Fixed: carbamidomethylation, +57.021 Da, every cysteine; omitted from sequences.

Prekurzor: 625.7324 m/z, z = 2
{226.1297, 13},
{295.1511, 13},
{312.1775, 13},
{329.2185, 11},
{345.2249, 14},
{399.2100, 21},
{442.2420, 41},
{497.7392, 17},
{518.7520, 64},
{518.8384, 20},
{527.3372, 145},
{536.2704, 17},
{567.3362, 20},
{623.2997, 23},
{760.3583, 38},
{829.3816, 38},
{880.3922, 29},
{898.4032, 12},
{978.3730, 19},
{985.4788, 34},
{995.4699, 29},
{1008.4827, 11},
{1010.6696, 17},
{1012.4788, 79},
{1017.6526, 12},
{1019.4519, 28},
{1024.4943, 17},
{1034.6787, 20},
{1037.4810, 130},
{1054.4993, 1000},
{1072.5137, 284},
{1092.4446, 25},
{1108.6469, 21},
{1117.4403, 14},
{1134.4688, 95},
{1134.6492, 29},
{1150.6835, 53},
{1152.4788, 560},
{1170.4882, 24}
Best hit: S[Phospho]RS[Phospho]HSHSHR [fairly high, 90%]
Chemical formula: C42H69N21O20P2; Theoretical neutral mass: 1249.4503 Da; Precursor error: -0.0 ppm; Share of listed intensity explained: 7%; Bonds covered: 5 of 8; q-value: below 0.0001; Precursor neutral mass: 1249.450 Da; Order not shown by the fragments: S1-S3, H8-R9
Peak identities: b2-H3PO4+ 226.1297, y2-NH3+ 295.1511, y2+ 312.1775, y3+ 399.2100, y4+ 536.2704, y5+ 623.2997, y6+ 760.3583, y7-H3PO4+ 829.3816, b8-H3PO4+ 978.3730, y8-H3PO4+ 985.4788

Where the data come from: Sample: Homo sapiens. Digestion of the proteins employed trypsin. The experiment used Q Exactive HF-X as its mass spectrometer. Charge deconvolution was applied to those fragments whose charge was readable.